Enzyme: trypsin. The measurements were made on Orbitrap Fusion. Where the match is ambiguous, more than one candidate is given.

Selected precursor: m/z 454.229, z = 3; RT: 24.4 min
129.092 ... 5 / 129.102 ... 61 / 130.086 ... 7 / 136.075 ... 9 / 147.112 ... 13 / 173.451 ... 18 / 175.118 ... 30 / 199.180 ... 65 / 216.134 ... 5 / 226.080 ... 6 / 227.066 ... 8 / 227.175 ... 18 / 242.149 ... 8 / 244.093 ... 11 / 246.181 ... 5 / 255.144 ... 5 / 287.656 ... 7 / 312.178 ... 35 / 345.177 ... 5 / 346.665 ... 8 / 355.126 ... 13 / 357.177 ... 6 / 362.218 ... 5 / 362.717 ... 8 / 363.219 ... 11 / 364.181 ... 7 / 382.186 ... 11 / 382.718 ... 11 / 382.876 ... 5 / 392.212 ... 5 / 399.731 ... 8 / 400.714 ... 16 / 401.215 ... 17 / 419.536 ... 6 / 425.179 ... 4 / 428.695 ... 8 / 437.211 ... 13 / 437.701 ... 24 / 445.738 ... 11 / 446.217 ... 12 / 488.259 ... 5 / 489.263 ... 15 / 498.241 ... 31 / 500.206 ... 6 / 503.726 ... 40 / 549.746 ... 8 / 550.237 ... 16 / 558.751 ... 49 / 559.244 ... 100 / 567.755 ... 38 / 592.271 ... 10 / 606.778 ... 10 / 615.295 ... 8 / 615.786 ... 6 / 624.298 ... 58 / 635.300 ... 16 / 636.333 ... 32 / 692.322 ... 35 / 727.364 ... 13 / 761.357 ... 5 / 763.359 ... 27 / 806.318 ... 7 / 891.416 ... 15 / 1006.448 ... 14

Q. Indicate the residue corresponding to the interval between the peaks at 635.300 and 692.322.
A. Between the peaks lies a gap of 57.022, matching glycine (G), for which the residue mass is 57.021.

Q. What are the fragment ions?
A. 175.118 is y1 | 312.178 is y2 | 498.241 is y4 | 635.300 is y5 | 692.322 is y6 | 346.665 is y6^2 | 763.359 is y7 | 382.186 is y7^2 | 891.416 is y8 | 446.217 is y8^2 | 1006.448 is y9 | 503.726 is y9^2 | 567.755 is y10^2 | 624.298 is y11^2 | 227.175 is b2 | 437.211 is y8-18^2 | 437.701 is y8-17^2 | 558.751 is y10-18^2 | 559.244 is y10-17^2 | 615.295 is y11-18^2 | 615.786 is y11-17^2 | 199.180 is a2 | 242.149 is internal LQ | 244.093 is internal QD | 357.177 is internal LQD

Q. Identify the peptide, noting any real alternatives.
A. ILQDQAGHGEHR 99%

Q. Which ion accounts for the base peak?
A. What appears at m/z 559.244 is y10-17^2, namely the last 10 residues (QDQAGHGEHR), charge 2+ after loss of ammonia.

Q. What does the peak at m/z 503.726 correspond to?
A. m/z: 503.726 | Ion: y9^2 | Description: the last 9 residues (DQAGHGEHR), charge 2+